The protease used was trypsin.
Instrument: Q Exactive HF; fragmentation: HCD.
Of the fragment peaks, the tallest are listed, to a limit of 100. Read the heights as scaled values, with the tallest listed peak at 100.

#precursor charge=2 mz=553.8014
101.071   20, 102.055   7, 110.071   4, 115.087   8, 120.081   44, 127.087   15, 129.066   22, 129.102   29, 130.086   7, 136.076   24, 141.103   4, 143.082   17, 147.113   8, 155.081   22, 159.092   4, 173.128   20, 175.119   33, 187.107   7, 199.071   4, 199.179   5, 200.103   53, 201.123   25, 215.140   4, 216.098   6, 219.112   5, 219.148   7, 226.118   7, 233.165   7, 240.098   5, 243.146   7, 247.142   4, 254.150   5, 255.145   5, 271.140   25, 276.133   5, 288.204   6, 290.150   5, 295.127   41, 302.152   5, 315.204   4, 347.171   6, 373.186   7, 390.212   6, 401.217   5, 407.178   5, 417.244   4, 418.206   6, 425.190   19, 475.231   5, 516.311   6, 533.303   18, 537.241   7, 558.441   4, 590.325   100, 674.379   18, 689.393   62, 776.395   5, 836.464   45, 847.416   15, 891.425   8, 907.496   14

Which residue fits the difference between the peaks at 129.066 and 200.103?
The spacing comes out at 71.037. That corresponds to alanine (A), residue mass 71.037.

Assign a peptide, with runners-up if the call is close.
GAAAFVGGTVTR
Conf.: 99%

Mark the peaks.
a(2) 101.07, internal-AA-CO 115.09, immonium F 120.08, b(2) 129.07, internal-AA 143.08, internal-TV-CO 173.13, y(1) 175.12, b(3) 200.10, internal-TV 201.12, internal-AF 219.11, internal-FV-CO 219.15, a(4) 243.15, internal-FV 247.14, b(4) 271.14, internal-AAF 290.15, a(5) 390.21, b(5) 418.21, y(5) 533.30, y(6) 590.33, y(7) 689.39, y(8) 836.46, y(9) 907.50
Probable co-eluting peptide: NTDEMVELR, charge 2, m/z 553.76; its peaks: b(2) 216.10, y(2) 288.20, y(3) 417.24, y(4) 516.31, y(6) 776.40, y(7) 891.43